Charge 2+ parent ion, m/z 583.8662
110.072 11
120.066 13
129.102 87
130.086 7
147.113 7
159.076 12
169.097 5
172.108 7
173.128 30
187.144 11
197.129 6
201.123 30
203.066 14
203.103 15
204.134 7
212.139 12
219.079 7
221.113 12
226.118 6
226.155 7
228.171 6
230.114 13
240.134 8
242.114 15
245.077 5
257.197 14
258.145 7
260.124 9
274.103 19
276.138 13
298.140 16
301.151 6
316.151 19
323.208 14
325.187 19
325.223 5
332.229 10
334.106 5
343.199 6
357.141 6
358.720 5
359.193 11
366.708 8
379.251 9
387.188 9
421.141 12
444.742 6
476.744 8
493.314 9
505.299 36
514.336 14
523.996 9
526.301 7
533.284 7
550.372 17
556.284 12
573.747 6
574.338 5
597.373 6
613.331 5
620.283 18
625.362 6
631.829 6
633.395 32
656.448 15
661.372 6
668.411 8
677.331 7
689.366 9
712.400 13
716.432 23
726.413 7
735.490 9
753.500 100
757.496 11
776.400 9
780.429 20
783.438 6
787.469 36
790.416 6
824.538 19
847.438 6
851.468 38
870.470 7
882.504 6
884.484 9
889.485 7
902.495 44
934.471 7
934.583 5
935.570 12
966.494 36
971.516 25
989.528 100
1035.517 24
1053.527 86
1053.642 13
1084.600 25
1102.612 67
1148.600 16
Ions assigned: [(753.500, "y7"), (129.102, "y1-18"), (325.187, "b3-18"), (824.538, "y8"), (656.448, "y6"), (1053.642, "y10"), (935.570, "y9-17"), (187.144, "a2"), (332.229, "y3"), (147.113, "y1"), (204.134, "y2"), (130.086, "y1-17"), (197.129, "b2-18"), (343.199, "b3")]
Sequence: ITQAPPKVKGK
Posterior probability: 0.90
Competing matches: none found
Modified residues: none | Elemental formula: C53H95N15O14 | Matched intensity: 20% | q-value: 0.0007 | Measured neutral mass: 1165.718 Da | Termini: one end was not made by the enzyme

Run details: The sample originates from Caenorhabditis elegans. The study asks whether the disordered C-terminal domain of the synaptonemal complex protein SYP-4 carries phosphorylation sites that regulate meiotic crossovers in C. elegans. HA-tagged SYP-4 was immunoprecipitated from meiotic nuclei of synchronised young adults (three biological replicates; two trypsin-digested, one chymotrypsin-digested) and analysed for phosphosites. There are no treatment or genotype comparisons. The sample: strain: syp-4::ha(ie29); gfp::cosa-1(meIs8); genotype: HA-tagged SYP-4, GFP-tagged COSA-1; material: meiotic nuclei from germline; time: young adult (48 hours after L1); medium: peptone-enriched nematode growth medium with E. coli OP50; treatment: bait: anti-HA antibody (SYP-4::HA); extract: anti-HA immunoprecipitation, in-gel digestion. Protease for the digest: chymotrypsin.